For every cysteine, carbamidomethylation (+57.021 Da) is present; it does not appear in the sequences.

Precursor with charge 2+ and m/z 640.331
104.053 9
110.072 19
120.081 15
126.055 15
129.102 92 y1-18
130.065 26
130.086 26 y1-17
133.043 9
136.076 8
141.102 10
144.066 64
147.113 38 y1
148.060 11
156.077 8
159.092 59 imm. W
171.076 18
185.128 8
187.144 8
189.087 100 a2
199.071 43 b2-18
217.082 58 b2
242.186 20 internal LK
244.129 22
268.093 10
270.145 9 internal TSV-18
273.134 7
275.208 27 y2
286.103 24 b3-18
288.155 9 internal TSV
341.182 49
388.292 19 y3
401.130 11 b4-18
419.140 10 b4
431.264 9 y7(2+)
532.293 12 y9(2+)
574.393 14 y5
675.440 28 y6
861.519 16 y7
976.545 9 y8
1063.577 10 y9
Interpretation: DTSDWTSVLKK (99%)
Modified residues: none
Chemical formula: C56H90N14O20
Calculated monoisotopic mass: 1278.6456 Da
Intensity explained: 67%
Bonds covered: 8 of 10
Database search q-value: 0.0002

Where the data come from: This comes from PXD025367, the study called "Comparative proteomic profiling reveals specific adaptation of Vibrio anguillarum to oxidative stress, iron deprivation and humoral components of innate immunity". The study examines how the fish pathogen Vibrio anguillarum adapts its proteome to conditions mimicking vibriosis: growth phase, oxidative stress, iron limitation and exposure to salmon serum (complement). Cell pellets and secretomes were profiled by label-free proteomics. Cleaved with trypsin. Instrument: Q Exactive, HCD.